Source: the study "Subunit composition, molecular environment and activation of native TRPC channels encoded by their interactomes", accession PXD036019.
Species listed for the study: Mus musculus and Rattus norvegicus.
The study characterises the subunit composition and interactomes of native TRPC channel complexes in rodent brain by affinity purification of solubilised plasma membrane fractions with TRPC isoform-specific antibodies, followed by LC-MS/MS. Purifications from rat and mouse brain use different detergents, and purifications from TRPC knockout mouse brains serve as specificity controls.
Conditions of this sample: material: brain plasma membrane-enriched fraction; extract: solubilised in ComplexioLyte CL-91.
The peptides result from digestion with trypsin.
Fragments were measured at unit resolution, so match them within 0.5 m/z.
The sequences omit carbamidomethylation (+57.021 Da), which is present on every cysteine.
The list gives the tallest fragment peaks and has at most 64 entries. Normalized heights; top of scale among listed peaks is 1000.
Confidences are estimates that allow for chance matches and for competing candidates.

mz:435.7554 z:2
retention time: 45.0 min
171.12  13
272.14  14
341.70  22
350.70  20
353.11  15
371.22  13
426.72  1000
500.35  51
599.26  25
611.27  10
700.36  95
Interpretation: TVLGDIPR
Est. probability: 0.65
Alternative assignments: AVVESLPR (confidence 0.05)
Matched peaks (first sequence):
y2 272.14
y4 500.35
b4 371.22
b6 599.26
b4-H2O 353.11
precursor-H2O(2+) 426.72